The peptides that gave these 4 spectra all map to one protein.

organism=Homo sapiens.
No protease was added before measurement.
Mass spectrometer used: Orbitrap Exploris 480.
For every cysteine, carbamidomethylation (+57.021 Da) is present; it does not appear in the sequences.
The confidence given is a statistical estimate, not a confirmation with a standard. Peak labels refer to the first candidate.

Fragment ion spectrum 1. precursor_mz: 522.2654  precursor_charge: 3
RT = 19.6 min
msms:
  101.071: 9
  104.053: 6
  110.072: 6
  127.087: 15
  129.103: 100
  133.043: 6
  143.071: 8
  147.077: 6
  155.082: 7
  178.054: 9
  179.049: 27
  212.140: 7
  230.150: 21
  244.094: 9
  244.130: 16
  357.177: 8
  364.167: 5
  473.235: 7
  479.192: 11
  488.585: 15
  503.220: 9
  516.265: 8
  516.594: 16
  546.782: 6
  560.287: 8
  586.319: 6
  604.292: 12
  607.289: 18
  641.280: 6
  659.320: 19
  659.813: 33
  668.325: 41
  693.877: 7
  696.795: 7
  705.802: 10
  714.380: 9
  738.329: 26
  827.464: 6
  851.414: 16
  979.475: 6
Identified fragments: y1 +C at 179.049, y3 +GK at 364.167, y4 +D at 479.192, y5 +K at 607.289, y6 +M at 738.329, y7 +I at 851.414, y8 +Q at 979.475, y9(2+) +I at 546.782, y10(2+) +D at 604.292, y11(2+) +Q at 668.325, y12(3+) +K at 488.585, b2 +TK at 230.150, b4 +QD at 473.235, b5 +I at 586.319, b6 +Q at 714.380, b7 +I at 827.464, b12(2+) at 693.877, y11-18(2+) at 659.320, y11-17(2+) at 659.813, b2-18 at 212.140, precursor-18(3+) at 516.265, precursor-17(3+) at 516.594, internal-QD at 244.094, internal-KD at 244.130, internal-QDI at 357.177, immonium Q at 101.071, immonium M at 104.053, immonium C(cam) at 133.043
Ranked matches:
#1 TKQDIQIMKDGKC - 99%

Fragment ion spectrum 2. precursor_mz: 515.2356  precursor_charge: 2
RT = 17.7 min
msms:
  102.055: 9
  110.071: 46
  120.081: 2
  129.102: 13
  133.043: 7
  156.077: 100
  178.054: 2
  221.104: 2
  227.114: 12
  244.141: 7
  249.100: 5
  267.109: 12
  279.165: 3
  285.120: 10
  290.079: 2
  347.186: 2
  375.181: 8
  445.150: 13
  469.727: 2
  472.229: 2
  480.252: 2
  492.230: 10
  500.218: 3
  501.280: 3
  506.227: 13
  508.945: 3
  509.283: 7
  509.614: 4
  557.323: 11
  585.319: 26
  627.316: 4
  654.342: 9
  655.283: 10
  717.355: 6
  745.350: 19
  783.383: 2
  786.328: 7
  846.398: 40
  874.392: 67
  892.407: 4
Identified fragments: y1 +H at 156.077, y2 +E at 285.120, y3 +C at 445.150, y5 +PI at 655.283, y6 +M at 786.328, b2 +SR at 244.141, b3 +M at 375.181, b5 +PI at 585.319, b6 +C at 745.350, b7 +E at 874.392, y2-18 at 267.109, b2-17 at 227.114, a3 at 347.186, a5 at 557.323, a6 at 717.355, a7 at 846.398, precursor-18(2+) at 506.227, internal-CE at 290.079, internal-PICE at 500.218, immonium E at 102.055, immonium H at 110.071, immonium C(cam) at 133.043
Ranked matches:
#1 SRMPICEH - 99%

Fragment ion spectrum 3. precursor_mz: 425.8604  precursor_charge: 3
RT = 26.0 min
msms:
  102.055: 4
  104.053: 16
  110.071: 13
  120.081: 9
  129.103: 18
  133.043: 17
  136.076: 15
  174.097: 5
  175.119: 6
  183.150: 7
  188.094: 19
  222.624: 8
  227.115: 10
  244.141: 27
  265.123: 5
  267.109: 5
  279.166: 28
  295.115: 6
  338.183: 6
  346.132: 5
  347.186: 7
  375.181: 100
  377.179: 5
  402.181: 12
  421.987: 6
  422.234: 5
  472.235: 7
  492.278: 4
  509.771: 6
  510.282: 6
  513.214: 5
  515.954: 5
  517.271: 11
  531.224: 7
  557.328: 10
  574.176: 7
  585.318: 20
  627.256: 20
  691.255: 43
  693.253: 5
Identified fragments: y2 +M[Oxidation]V at 265.123, y3 +H at 402.181, y4 +E at 531.224, y5 +C at 691.255, y5(2+) at 346.132, b2 +SR at 244.141, b3 +M at 375.181, b3(2+) at 188.094, b4 +P at 472.235, b5 +I at 585.318, y3-64 at 338.183, y4-18 at 513.214, y5-64 at 627.256, b2-17 at 227.115, a3 at 347.186, internal-EH at 267.109, internal-CEHM[Oxidation] at 574.176, immonium E at 102.055, immonium M at 104.053, immonium H at 110.071, immonium C(cam) at 133.043
Ranked matches:
#1 SRMPICEHM[Oxidation]V - 99%

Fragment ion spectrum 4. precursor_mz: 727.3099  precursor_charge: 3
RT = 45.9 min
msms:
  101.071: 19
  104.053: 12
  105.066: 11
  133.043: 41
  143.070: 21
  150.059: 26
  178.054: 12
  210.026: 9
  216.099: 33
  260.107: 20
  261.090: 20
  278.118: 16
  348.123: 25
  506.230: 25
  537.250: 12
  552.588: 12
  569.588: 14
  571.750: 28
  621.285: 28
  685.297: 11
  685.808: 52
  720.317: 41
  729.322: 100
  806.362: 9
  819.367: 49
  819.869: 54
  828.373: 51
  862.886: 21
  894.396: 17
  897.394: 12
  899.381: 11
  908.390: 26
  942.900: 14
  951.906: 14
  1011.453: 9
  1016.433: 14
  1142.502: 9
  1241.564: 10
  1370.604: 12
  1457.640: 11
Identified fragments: y1 +M at 150.059, y2 +Q at 278.118, b8 at 1011.453, b8(2+) at 506.230, b9 +M at 1142.502, b9(2+) at 571.750, b10 +V at 1241.564, b10(2+) at 621.285, b11 +E at 1370.604, b11(2+) at 685.808, b12 +S at 1457.640, b12(2+) at 729.322, b14(2+) +PT at 828.373, b15(2+) +C at 908.390, b16(2+) +S at 951.906, y2-18 at 260.107, y2-17 at 261.090, y3-17 at 348.123, b12-18(2+) at 720.317, b14-18(2+) at 819.367, b15-18(2+) at 899.381, b16-18(2+) at 942.900, internal-SQ at 216.099, immonium Q at 101.071, immonium M at 104.053, immonium C(cam) at 133.043, b14-18(2+) isotope at 819.869
Ranked matches:
#1 SRMPICEHMVESPTCSQM - 99%

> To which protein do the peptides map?
Serine protease inhibitor Kazal-type 4 (SPINK4, O60575).

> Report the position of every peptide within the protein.
SRMPICEH (32-39), SRMPICEHMV (32-41), SRMPICEHMVESPTCSQM (32-49), TKQDIQIMKDGKC (74-86).

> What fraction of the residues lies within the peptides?
The sequence coverage is 31 of 86 residues, equal to 36%.